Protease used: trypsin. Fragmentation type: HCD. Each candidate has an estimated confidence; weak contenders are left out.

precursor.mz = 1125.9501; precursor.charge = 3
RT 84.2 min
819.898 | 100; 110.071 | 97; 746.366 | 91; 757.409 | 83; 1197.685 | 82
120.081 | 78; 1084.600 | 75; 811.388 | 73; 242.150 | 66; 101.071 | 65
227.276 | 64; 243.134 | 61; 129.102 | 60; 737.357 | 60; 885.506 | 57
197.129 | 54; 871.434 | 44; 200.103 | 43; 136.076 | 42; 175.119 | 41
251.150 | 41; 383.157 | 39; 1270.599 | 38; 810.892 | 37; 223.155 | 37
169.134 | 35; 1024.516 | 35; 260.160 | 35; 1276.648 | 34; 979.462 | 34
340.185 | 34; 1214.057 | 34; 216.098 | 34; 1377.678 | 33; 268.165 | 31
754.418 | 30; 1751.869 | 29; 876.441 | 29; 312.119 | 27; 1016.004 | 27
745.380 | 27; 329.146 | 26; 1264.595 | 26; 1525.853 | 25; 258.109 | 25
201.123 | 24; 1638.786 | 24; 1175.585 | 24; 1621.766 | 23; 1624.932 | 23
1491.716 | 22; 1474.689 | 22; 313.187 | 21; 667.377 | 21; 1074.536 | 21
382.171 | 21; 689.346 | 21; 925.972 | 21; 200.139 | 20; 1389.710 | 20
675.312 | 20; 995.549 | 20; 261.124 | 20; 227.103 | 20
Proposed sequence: QEAALGAGAAHSEALNFIVNTILAQKPELSAQL (0.90)
Molecular formula: C149H243N41O48
Precursor mass error: +13.3 ppm
Explained intensity: 68%
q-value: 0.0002
Measured neutral mass: 3374.828 Da
Peptide ends: one end was not made by the enzyme
Matched peaks:
| m/z | ion |
|---|---|
| 101.071 | a1 |
| 110.071 | Imm-H |
| 120.081 | Imm-F |
| 200.103 | internal AQ |
| 201.123 | internal LS |
| 216.098 | internal NT |
| 227.103 | internal PE |
| 242.150 | y2-18 |
| 243.134 | y2-17 |
| 258.109 | b2 |
| 260.160 | y2 |
| 312.119 | b3-17 |
| 313.187 | y3-18 |
| 329.146 | b3 |
| 340.185 | internal PEL |
| 382.171 | b4-18 |
| 383.157 | b4-17 |
| 689.346 | b15^2 |
| 737.357 | b16-18^2 |
| 746.366 | b16^2 |
| 757.409 | y7 |
| 810.892 | b17-18^2 |
| 811.388 | b17-17^2 |
| 819.898 | b17^2 |
| 876.441 | b18^2 |
| 885.506 | y8 |
| 925.972 | b19^2 |
| 995.549 | y9-18 |
| 1024.516 | b21-18^2 |
| 1084.600 | y10 |
| 1197.685 | y11 |
| 1264.595 | b14 |
| 1377.678 | b15 |
| 1474.689 | b16-17 |
| 1491.716 | b16 |
| 1525.853 | y14 |
| 1621.766 | b17-17 |
| 1624.932 | y15 |
| 1638.786 | b17 |
| 1751.869 | b18 |